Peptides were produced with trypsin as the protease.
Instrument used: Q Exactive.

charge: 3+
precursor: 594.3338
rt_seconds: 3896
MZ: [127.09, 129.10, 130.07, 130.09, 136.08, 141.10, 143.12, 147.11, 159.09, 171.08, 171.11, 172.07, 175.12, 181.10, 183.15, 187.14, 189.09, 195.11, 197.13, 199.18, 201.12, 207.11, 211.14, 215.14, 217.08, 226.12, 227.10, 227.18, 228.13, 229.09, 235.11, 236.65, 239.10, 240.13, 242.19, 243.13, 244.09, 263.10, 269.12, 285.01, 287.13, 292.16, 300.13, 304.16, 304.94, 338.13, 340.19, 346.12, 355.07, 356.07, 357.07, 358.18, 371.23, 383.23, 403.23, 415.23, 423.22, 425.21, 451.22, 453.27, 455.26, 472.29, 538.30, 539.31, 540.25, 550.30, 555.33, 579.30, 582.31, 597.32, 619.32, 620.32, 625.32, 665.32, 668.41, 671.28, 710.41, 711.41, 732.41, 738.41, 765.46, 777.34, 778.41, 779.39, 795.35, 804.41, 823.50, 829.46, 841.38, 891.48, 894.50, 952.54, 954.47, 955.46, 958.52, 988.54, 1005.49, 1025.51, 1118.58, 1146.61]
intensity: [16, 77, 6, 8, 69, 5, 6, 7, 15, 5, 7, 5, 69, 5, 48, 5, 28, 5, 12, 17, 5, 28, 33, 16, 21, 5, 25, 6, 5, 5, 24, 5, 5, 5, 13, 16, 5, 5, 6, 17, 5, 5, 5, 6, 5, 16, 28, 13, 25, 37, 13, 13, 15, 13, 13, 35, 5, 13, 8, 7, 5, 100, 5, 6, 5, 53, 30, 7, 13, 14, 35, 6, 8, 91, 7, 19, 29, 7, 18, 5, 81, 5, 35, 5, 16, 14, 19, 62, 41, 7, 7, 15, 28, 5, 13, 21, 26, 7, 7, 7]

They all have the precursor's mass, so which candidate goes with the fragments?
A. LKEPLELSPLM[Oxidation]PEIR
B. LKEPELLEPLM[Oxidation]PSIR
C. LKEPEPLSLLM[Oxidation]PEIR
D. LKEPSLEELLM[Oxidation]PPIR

B. b and y ions matched: 6 for A, 13 for B, 5 for C and 4 for D.

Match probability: 99%
Annotation:
175.12 y1
472.29 y4
236.65 y4^2+
619.32 y5
732.41 y6
829.46 y7
415.23 y7^2+
242.19 b2
371.23 b3
597.32 b5
710.41 b6
823.50 b7
952.54 b8
455.26 y4-NH3
228.13 y4-NH3^2+
555.33 y5-CH4SO
668.41 y6-CH4SO
765.46 y7-CH4SO
383.23 y7-CH4SO^2+
894.50 y8-CH4SO
738.41 b13-H2O^2+
340.19 internal PEL
358.18 internal PLM[Oxidation]
453.27 internal PELL
Further peaks fit a co-eluting peptide: SEEYKSAPLIDFVER, 3+, precursor 594.97. Ions: b2 217.08, y2 304.16, b3 346.12, y3 403.23, y4 550.30, y5 665.32, y6 778.41, b7 795.35, y8 988.54, b9 1005.49, b10 1118.58, y10 1146.61